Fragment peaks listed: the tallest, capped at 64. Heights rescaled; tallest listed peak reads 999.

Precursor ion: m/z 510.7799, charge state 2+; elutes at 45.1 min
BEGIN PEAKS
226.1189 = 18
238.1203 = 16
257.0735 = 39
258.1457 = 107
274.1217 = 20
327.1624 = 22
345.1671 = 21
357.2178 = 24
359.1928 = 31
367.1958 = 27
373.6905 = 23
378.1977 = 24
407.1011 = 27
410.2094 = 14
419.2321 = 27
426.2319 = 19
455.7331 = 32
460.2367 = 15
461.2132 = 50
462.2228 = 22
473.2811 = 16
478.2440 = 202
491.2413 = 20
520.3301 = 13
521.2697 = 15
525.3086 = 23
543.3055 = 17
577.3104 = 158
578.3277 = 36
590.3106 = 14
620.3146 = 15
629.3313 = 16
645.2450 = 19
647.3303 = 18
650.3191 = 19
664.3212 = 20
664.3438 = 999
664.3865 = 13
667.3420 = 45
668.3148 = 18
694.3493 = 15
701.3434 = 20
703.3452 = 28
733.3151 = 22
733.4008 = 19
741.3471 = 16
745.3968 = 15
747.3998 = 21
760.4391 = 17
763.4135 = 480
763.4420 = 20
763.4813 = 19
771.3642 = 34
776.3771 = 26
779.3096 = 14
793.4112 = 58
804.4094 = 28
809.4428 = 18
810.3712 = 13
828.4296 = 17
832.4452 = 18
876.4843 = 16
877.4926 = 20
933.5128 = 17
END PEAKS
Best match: SGLVSVTMAR (confident)
Modifications: none
Chemical formula: C42H77N13O14S
Calculated monoisotopic mass: 1019.5434 Da
Intensity explained: 68%
Cleavages seen: 6 of 9
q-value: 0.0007
Precursor neutral mass: 1019.545 Da
Peak assignments:
BEGIN PEAKS
226.1189 = 18 = ?
238.1203 = 16 = ?
257.0735 = 39 = ?
258.1457 = 107 = b3
274.1217 = 20 = ?
327.1624 = 22 = ?
345.1671 = 21 = ?
357.2178 = 24 = b4
359.1928 = 31 = ?
367.1958 = 27 = ?
373.6905 = 23 = y7-NH3++
378.1977 = 24 = ?
407.1011 = 27 = ?
410.2094 = 14 = ?
419.2321 = 27 = ?
426.2319 = 19 = b5-H2O
455.7331 = 32 = ?
460.2367 = 15 = y4-H2O
461.2132 = 50 = y4-NH3
462.2228 = 22 = ?
473.2811 = 16 = ?
478.2440 = 202 = y4
491.2413 = 20 = ?
520.3301 = 13 = ?
521.2697 = 15 = ?
525.3086 = 23 = b6-H2O
543.3055 = 17 = b6
577.3104 = 158 = y5
578.3277 = 36 = ?
590.3106 = 14 = ?
620.3146 = 15 = ?
629.3313 = 16 = ?
645.2450 = 19 = ?
647.3303 = 18 = y6-NH3
650.3191 = 19 = ?
664.3212 = 20 = ?
664.3438 = 999 = y6
664.3865 = 13 = ?
667.3420 = 45 = ?
668.3148 = 18 = ?
694.3493 = 15 = ?
701.3434 = 20 = ?
703.3452 = 28 = ?
733.3151 = 22 = ?
733.4008 = 19 = ?
741.3471 = 16 = ?
745.3968 = 15 = y7-H2O
747.3998 = 21 = ?
760.4391 = 17 = ?
763.4135 = 480 = y7
763.4420 = 20 = ?
763.4813 = 19 = ?
771.3642 = 34 = ?
776.3771 = 26 = ?
779.3096 = 14 = ?
793.4112 = 58 = ?
804.4094 = 28 = ?
809.4428 = 18 = ?
810.3712 = 13 = ?
828.4296 = 17 = b9-H2O
832.4452 = 18 = ?
876.4843 = 16 = y8
877.4926 = 20 = ?
933.5128 = 17 = y9
END PEAKS

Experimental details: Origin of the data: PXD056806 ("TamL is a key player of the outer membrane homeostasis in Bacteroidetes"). Source species: Flavobacterium johnsoniae. The sample: medium: CYE medium. enzyme=trypsin. Source instrument: timsTOF Pro.